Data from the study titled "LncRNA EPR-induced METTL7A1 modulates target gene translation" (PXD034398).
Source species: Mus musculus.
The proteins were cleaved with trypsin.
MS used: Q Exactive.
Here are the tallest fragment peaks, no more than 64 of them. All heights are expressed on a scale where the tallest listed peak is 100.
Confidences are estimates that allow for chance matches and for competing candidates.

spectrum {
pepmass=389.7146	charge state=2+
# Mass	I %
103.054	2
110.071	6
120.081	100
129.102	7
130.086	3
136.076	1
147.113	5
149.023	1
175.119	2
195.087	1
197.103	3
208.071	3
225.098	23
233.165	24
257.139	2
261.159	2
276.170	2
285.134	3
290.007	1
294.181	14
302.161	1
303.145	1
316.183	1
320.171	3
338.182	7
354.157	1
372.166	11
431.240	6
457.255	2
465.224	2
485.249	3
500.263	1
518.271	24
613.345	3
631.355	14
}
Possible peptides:
1) FLSAQGR | good, 90%
Monoisotopic mass: 777.4133 Da; Share of listed intensity explained: 62%; Backbone bonds with an ion: 4 of 6; Taxon: Mus musculus
Identified fragments: 120.081 is Imm-F | 175.119 is y(1) | 233.165 is a(2) | 261.159 is b(2) | 316.183 is y(6)^2 | 431.240 is y(4) | 500.263 is y(5)-H2O | 518.271 is y(5) | 613.345 is y(6)-H2O | 631.355 is y(6)